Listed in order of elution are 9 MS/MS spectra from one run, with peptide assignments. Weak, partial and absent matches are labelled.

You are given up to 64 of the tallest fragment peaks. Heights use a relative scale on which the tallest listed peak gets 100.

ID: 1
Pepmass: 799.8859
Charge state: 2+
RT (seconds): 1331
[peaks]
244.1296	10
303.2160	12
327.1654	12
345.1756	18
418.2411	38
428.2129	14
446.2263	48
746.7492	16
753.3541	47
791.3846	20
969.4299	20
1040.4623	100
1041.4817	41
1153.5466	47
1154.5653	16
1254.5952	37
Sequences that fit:
1. DKTTYEIM(+15.99)RPESI 0.80
Peak assignments: 244.1296 b(2) | 327.1654 b(3)-H2O | 345.1756 b(3) | 428.2129 b(4)-H2O | 446.2263 b(4) | 791.3846 p-NH3²⁺ | 1153.5466 y(9) | 1154.5653 b(9) | 1254.5952 y(10)

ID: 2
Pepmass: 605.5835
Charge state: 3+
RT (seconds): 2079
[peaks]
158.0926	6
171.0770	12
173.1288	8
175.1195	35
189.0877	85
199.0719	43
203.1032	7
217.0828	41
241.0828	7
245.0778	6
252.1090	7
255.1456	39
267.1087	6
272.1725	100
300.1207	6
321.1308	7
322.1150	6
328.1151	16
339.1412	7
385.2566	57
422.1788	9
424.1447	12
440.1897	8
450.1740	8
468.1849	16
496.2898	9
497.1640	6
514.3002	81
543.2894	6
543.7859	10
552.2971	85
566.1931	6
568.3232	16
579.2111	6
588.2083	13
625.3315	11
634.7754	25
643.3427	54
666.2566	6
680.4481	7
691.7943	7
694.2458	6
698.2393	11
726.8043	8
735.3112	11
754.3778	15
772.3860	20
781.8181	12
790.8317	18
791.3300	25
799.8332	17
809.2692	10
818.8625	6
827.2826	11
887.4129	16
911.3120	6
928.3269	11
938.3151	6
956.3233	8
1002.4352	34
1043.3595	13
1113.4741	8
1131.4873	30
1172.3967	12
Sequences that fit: not identified

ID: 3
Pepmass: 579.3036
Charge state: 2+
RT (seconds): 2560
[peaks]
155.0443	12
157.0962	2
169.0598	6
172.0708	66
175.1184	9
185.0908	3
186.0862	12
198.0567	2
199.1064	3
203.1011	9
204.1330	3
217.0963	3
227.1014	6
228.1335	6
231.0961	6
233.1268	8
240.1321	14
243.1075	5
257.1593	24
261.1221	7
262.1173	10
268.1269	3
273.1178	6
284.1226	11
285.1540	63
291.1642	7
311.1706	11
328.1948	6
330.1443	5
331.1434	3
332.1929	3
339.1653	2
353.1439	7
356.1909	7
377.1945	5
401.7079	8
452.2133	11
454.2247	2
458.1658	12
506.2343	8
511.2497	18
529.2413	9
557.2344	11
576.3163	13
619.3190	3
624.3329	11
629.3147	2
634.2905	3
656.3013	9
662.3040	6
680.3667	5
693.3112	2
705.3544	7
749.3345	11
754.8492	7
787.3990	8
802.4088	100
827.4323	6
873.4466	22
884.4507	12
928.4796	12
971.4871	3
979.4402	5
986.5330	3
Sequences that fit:
1. GNLAPEGC(+71.04)VVK 0.70
Peak assignments: 155.0443 b(2)-NH3 | 172.0708 b(2) | 199.1064 internal-PE-CO | 227.1014 internal-PE | 228.1335 internal-NL | 257.1593 a(3) | 268.1269 b(3)-NH3 | 284.1226 internal-PEG | 285.1540 b(3) | 328.1948 a(4) | 331.1434 internal-GC(+71.04)V | 339.1653 b(4)-NH3 | 356.1909 b(4) | 401.7079 y(7)²⁺ | 458.1658 internal-PEGC(+71.04) | 557.2344 internal-PEGC(+71.04)V | 576.3163 y(5) | 656.3013 internal-PEGC(+71.04)VV | 705.3544 y(6) | 802.4088 y(7) | 873.4466 y(8) | 986.5330 y(9)

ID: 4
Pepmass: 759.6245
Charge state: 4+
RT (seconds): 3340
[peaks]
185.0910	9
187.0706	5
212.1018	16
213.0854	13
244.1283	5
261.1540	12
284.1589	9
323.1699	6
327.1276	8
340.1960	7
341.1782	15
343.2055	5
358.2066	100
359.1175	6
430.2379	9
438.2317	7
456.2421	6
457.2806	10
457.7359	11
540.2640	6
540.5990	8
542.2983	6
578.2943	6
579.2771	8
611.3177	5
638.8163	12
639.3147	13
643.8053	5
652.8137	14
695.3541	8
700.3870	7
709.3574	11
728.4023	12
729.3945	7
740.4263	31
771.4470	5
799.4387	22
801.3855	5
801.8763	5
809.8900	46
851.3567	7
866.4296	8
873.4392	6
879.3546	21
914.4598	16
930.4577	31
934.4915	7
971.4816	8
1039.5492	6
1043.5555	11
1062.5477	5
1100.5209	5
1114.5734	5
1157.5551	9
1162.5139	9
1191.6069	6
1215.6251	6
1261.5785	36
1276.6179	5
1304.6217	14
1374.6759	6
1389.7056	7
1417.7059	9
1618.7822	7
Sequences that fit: unknown

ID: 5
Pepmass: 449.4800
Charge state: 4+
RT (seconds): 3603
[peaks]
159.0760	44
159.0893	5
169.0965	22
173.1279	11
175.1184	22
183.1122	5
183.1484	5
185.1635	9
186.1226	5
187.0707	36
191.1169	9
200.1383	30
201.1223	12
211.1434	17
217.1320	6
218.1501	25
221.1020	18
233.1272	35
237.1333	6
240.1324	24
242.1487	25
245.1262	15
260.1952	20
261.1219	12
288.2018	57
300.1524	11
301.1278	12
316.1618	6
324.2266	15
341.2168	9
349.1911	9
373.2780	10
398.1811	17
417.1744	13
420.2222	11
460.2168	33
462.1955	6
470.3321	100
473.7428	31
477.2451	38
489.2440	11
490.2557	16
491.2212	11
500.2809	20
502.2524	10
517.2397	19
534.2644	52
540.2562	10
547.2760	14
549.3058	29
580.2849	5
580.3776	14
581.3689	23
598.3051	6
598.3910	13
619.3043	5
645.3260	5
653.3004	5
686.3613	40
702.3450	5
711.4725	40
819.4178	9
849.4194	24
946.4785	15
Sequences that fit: no reliable match

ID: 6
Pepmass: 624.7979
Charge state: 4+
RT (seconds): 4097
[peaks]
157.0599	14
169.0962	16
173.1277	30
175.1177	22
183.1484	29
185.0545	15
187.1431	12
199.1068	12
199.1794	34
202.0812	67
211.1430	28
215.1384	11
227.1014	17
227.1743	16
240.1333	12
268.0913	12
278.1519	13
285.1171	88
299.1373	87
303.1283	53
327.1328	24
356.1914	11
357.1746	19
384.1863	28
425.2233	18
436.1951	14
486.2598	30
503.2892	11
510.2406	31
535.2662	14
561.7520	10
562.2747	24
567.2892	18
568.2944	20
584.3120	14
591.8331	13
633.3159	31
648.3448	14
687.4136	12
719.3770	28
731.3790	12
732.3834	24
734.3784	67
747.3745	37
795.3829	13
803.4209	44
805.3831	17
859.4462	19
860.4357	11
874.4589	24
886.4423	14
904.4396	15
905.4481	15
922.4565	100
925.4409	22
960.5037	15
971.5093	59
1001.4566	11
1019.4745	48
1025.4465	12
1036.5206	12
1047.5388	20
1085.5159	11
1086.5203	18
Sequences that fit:
1. QSEERFREFMDHSPAIAWMK at M+1 0.35
Peak assignments: 278.1519 y(2) | 327.1328 b(3)-H2O | 535.2662 y(4) | 648.3448 y(5) | 719.3770 y(6) | 886.4423 y(8)-NH3

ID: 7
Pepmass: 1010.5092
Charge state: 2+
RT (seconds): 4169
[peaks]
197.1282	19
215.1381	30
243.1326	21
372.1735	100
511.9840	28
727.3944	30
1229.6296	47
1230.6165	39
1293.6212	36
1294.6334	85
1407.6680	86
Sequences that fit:
1. E(+14.02)VELKNPYENM(+15.99)GAQLVR 0.35
Peak assignments: 215.1381 a(2) | 243.1326 b(2) | 372.1735 b(3) | 727.3944 b(6) | 1229.6296 y(11)-CH4SO | 1293.6212 y(11) | 1407.6680 y(12)

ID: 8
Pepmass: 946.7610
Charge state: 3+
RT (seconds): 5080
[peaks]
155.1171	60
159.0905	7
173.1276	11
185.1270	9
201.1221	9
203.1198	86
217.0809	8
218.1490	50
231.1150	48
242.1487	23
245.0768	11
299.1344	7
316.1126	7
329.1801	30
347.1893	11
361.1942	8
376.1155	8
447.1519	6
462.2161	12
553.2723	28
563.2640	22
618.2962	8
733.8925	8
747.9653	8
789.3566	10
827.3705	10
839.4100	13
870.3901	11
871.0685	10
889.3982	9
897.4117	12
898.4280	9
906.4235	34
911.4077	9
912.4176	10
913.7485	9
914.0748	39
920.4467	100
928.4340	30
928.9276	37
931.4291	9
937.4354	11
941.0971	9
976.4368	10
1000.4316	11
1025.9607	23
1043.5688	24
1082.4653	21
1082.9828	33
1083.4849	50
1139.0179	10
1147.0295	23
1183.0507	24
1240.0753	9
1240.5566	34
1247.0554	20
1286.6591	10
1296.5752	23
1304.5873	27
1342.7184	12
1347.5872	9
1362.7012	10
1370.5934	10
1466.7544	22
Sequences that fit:
1. VMEDAKNVEN(+0.98)DRYAFSEYISEEAK 0.60
2. VMEDAKN(+0.98)VENDRYAFSEYISEEAK 0.05
Peak assignments (best match): 201.1221 y(2)-NH3 | 203.1198 a(2) | 218.1490 y(2) | 231.1150 b(2) | 316.1126 internal-EDA | 329.1801 y(3)-H2O | 347.1893 y(3) | 376.1155 internal-MED | 447.1519 internal-MEDA | 563.2640 y(5) | 839.4100 y(7) | 1000.4316 b(17)²⁺ | 1025.9607 y(17)²⁺ | 1082.9828 y(18)²⁺ | 1083.4849 y(18)²⁺ 13C | 1147.0295 y(19)²⁺ | 1304.5873 y(22)²⁺

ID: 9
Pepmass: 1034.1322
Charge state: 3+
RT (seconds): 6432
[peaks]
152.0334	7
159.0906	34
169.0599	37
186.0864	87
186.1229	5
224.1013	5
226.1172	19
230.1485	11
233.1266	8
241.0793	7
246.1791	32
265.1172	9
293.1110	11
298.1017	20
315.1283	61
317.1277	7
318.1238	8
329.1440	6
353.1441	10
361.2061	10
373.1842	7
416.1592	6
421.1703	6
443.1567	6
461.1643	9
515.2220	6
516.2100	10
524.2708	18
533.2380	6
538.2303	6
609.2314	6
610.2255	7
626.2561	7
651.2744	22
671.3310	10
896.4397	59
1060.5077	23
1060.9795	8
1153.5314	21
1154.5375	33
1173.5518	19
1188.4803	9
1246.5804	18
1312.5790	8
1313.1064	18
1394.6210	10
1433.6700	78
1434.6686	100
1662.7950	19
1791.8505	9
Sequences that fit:
1. GQEYMWWN(+0.98)NVETKPYGGYPQFYDVK 0.50
2. GQEYMWWNN(+0.98)VETKPYGGYPQFYDVK 0.45
Peak assignments (best match): 159.0906 imm(W) | 169.0599 b(2)-NH3 | 186.0864 b(2) | 226.1172 internal-PQ | 230.1485 internal-TK | 246.1791 y(2) | 265.1172 internal-EY-CO | 293.1110 internal-EY | 298.1017 b(3)-NH3 | 315.1283 b(3) | 318.1238 internal-MW | 329.1440 internal-N(+0.98)NV | 361.2061 y(3) | 373.1842 internal-PQF | 421.1703 internal-QEY | 461.1643 b(4)-NH3 | 515.2220 internal-WN(+0.98)NV | 524.2708 y(4) | 538.2303 internal-PYGGY | 609.2314 b(5) | 610.2255 internal-EYMW | 651.2744 internal-PQFYD | 671.3310 y(5) | 896.4397 y(7) | 1060.5077 y(18)²⁺ | 1153.5314 y(19)²⁺ | 1173.5518 y(10) | 1246.5804 y(20)²⁺ | 1433.6700 y(12) | 1434.6686 y(12) 13C | 1662.7950 y(14) | 1791.8505 y(15)

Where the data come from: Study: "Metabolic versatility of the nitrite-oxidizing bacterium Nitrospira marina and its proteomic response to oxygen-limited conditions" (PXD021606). This sample is of Nitrospira marina Nb-295 origin. Nitrospira marina Nb-295 genome was analysed and its physiology tested; the proteome was compared between cultures grown at atmospheric O2 (~200 µM) and O2-limiting conditions (~5.6 µM). Cells were harvested in exponential growth from replicate cultures of each treatment and analysed by shotgun proteomics with spectral counting. Filtered fixed cells lysed in SDS buffer; tube-gel trypsin digestion with reduction/alkylation; nanoLC C18 160 min gradient on Q Exactive Orbitrap, data-dependent top 15 MS/MS, m/z 380-1580. The sample: strain: Nb-295; material: cells. Cleavage enzyme: trypsin. Mass spectrometer: Q Exactive.